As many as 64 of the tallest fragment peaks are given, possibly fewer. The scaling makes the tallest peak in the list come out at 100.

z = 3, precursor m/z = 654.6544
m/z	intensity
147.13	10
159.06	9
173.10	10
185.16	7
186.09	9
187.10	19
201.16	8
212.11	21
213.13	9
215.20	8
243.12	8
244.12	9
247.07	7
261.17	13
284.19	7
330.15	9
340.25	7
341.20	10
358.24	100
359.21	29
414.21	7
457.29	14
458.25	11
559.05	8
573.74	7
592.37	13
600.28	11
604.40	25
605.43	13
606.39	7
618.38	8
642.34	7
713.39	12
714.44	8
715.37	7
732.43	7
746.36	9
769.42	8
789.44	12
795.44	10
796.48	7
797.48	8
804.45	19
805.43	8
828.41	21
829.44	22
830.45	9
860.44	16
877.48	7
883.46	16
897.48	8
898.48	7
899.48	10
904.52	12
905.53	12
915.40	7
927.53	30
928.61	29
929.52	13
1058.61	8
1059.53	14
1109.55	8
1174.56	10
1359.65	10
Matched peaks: 147.13 = y_1 | 261.17 = y_2 | 358.24 = y_3 | 457.29 = y_4 | 604.40 = y_5 | 732.43 = y_6 | 789.44 = y_7 | 904.52 = y_8 | 187.10 = b_2 | 600.28 = b_5 | 713.39 = b_6 | 828.41 = b_7 | 927.53 = b_8 | 1058.61 = b_9 | 243.12 = y_2-H2O | 244.12 = y_2-NH3 | 340.25 = y_3-H2O | 341.20 = y_3-NH3 | 159.06 = a_2 | 899.48 = b_16-H2O²⁺ or a_8 | 359.21 = y_3 M+1 | 605.43 = y_5 M+1
Assignment: ADYIHLDVMDGQFVPNK
Confidence: very high
Molecular formula: C88H132N22O27S; Cleavages seen: 13 of 16; Organism: Nitrosopumilus maritimus; Neutral mass: 1960.941 Da

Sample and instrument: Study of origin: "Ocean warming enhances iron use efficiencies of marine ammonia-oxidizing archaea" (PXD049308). The sample was taken from Nitrosopumilus maritimus SCM1. Sample details: strain: SCM1; material: whole cells; medium: trace metal clean medium with 1 mM ammonia. The proteins had been digested by trypsin. The instrument was Orbitrap Fusion. Fragments were measured at unit resolution, so match them within 0.5 m/z.